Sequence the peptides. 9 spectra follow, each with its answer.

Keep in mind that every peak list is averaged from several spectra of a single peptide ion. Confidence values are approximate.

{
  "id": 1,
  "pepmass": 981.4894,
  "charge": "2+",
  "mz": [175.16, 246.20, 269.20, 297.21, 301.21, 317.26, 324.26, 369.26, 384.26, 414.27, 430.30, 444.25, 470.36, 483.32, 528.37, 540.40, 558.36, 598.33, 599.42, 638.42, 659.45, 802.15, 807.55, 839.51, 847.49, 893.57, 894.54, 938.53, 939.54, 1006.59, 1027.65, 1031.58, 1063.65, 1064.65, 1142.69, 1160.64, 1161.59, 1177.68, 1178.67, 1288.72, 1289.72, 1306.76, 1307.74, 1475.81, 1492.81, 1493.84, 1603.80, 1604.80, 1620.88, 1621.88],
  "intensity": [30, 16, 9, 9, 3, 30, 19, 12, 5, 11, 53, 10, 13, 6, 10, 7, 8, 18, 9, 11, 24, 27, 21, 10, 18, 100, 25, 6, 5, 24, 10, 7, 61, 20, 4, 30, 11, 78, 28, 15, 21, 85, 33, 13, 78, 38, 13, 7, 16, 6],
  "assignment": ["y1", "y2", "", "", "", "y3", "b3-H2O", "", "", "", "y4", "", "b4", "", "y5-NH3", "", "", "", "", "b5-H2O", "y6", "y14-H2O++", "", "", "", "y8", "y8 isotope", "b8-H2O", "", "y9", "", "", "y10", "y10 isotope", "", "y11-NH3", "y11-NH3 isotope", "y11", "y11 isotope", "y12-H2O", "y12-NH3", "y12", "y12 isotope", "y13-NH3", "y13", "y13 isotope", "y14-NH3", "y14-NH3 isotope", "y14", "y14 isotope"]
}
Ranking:
  ELVQWENGLSFNDIAAR: almost certain
Order not fixed by the main ion series: E1-V3, S10-F11, N12-D13

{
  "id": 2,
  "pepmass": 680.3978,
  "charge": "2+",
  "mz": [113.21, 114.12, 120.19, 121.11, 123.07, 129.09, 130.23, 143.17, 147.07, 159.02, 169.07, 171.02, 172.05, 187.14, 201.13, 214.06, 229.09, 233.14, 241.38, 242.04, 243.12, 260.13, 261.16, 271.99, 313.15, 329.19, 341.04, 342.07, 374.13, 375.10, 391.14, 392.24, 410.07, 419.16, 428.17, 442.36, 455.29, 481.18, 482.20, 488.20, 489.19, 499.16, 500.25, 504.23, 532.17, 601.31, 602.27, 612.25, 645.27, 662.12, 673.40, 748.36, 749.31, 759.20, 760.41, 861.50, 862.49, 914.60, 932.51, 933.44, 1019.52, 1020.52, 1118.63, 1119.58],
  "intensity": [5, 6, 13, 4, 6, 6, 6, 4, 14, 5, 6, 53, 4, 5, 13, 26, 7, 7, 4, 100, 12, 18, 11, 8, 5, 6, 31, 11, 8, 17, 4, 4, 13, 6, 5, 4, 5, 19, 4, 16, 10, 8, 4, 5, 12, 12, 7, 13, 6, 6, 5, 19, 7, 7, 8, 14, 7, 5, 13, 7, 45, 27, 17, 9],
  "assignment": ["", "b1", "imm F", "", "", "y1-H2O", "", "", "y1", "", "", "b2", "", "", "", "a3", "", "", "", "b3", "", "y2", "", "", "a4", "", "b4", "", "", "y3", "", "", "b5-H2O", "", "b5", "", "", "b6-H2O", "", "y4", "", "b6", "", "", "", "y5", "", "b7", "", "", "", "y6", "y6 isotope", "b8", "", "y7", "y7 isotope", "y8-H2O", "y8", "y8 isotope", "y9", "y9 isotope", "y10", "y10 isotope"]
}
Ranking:
  (+42.01)-AGAVSALFLLDIK: almost certain
Order not fixed by the main ion series: none

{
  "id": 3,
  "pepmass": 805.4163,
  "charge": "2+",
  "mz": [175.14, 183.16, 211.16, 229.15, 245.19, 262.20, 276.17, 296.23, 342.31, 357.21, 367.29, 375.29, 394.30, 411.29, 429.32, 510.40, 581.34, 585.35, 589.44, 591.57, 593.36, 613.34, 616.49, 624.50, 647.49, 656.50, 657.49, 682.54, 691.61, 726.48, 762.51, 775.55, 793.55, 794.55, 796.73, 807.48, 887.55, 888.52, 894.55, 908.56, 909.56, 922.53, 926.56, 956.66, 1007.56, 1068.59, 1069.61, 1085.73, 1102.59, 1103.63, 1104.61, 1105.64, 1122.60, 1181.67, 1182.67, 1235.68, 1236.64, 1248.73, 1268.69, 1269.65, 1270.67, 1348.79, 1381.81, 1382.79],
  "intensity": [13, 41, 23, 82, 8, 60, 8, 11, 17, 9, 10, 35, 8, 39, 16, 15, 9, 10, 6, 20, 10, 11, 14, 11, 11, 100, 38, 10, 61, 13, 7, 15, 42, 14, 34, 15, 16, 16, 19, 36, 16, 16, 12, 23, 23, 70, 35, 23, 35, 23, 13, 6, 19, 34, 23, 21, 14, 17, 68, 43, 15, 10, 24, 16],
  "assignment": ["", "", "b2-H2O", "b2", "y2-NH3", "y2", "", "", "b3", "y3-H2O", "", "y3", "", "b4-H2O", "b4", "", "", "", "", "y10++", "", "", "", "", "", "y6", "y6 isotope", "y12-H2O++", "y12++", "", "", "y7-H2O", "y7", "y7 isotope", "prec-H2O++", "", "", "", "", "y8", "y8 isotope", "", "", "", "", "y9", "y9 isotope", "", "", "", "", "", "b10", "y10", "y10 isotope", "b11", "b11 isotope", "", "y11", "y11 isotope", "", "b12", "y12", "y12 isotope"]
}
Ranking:
  EVLSLC(+57.02)DHPALLDK: almost certain
Order not fixed by the main ion series: E1-V2, P9-A10, D13-K14

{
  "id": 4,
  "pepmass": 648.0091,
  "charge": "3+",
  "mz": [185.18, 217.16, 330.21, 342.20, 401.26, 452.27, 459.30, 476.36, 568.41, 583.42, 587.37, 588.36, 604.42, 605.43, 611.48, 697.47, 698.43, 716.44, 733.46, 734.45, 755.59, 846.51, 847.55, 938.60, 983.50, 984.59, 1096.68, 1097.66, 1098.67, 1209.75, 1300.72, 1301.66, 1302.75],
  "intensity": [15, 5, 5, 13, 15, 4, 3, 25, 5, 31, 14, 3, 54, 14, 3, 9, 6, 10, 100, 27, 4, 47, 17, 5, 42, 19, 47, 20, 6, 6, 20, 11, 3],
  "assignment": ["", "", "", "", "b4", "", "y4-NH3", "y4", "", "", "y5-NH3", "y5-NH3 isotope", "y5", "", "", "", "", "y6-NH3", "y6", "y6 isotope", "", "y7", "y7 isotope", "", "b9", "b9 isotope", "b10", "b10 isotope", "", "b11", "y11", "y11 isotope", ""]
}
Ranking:
  ASELLKPDEIIEQVDSR: highly likely
Order not fixed by the main ion series: A1-L4, L5-K6, P7-E9, V14-R17

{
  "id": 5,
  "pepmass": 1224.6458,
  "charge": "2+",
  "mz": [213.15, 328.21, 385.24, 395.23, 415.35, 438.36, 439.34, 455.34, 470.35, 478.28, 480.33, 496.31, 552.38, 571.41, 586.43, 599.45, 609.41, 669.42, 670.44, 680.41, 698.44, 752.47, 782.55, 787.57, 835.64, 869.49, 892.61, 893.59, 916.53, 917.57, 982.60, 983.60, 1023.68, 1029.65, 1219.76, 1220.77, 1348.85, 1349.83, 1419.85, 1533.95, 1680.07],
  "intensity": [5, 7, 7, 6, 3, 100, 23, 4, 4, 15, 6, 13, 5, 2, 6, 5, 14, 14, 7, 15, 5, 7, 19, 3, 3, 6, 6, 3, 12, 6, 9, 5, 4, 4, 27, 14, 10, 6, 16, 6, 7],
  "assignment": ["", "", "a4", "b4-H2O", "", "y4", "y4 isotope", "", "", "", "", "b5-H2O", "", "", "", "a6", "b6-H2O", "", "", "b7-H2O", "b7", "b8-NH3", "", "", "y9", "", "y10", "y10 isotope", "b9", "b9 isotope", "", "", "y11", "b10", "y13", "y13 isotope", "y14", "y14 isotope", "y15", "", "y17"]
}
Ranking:
  EGPETIAAFIAEPVMGAGGVIPPPK: highly likely
Order not fixed by the main ion series: E1-A7, P13-V14, A17-I21, P22-K25

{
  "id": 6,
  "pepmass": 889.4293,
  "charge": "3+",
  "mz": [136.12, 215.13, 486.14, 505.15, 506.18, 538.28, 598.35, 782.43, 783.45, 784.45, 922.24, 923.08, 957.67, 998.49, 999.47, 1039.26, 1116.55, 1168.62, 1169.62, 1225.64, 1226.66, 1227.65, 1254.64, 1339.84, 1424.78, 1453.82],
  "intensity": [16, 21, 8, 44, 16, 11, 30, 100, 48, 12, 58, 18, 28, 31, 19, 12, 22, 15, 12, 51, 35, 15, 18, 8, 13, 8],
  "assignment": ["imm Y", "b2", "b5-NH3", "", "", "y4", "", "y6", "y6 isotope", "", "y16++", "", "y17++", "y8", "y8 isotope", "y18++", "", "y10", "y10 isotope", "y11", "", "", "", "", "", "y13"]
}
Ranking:
  DVSNSSYAPEYDIGGITDPFLHIR: highly likely
Order not fixed by the main ion series: D1-V2, S3-S6, P9-Y11, D12-I13, G15-I16, T17-D18, P19-F20, L21-R24

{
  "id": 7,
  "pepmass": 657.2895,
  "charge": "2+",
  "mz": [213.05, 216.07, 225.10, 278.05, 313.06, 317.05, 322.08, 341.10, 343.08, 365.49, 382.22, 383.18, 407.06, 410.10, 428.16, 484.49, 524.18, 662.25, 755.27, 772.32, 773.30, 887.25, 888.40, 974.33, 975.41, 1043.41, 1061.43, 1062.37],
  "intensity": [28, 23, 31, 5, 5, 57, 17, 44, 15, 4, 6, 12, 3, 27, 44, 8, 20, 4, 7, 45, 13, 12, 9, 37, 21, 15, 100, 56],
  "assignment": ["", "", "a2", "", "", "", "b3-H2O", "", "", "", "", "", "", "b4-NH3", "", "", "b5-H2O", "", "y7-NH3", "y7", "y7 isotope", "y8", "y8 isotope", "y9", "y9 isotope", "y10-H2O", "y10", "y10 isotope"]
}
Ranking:
  DHSSDNPEGLSR: highly likely
Order not fixed by the main ion series: D1-H2, N6-R12

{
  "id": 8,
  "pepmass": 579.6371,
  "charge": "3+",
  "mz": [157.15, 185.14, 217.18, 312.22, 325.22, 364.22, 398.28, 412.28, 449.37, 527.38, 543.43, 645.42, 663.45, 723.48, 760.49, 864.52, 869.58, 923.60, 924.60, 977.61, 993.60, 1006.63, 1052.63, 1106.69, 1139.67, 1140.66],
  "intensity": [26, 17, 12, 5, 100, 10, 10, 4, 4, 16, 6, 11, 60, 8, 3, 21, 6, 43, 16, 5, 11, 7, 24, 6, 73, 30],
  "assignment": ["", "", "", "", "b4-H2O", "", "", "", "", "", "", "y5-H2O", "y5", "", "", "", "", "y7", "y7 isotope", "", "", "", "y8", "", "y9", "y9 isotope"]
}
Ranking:
  EAAAAALSEFIHHIEK: highly likely
Order not fixed by the main ion series: E1-L7, F10-I11, H12-K16

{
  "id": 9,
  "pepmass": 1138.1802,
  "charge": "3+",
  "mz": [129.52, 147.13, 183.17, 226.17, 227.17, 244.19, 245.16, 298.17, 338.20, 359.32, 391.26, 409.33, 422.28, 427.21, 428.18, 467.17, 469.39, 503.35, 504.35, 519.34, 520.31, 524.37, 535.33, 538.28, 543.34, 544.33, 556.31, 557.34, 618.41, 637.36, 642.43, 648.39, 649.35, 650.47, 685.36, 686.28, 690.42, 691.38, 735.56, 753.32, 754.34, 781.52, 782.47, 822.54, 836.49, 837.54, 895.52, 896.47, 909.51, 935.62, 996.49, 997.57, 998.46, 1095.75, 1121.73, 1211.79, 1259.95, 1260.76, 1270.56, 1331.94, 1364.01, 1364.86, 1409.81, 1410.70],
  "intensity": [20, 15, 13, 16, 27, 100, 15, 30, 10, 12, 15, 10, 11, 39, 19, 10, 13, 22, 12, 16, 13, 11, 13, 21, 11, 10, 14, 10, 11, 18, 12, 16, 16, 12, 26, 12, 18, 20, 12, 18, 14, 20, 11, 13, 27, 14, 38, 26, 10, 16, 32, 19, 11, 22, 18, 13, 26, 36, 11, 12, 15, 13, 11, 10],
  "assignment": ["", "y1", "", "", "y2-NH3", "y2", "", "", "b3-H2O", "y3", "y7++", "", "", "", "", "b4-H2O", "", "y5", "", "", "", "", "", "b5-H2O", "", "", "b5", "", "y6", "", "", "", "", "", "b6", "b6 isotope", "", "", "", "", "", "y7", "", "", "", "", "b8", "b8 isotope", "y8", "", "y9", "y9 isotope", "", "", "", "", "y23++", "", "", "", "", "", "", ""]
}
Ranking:
  EEPEAEPLPPPVQMGEVSEEELSQYDGSDPK: highly likely
Order not fixed by the main ion series: E1-A5, P7-L8, P9-L22, G27-S28

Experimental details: Organism: Zea mays. The peptide ions were fragmented by HCD. MS2 resolution: low (0.5 m/z tolerance).